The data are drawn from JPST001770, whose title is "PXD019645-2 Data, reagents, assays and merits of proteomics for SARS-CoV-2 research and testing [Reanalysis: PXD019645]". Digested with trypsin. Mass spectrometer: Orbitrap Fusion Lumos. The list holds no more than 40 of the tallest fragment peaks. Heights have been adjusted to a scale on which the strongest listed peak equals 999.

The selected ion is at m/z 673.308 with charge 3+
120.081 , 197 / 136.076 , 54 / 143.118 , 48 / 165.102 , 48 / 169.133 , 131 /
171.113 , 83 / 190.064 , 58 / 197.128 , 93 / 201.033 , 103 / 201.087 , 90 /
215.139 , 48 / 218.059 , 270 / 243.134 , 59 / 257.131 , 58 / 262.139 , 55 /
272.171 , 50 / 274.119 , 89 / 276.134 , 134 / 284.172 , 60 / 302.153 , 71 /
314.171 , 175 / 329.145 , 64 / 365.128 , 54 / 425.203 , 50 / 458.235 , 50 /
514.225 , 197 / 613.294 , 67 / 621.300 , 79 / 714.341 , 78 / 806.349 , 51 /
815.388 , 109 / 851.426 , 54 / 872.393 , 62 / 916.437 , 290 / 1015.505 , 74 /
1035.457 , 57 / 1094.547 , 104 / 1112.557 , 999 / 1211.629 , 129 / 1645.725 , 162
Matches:
#1 VAMAPDGNGGLYC(+57.02)ALEDHK (prob. 90%)
Modified residues: carbamidomethylation on C13
Molecular formula: C85H132N24O29S2
Share of listed intensity explained: 13%
Bond coverage: 6 of 18
Observed mass: 2016.902 Da
Order taken from the database: V1-A2, P5-L11, C13-D17, H18-K19
Fragment ions: y2 284.172, y7 872.393, y8 1035.457, y15 1645.725, b2 171.113, b3 302.153, a2 143.118, immonium Y 136.076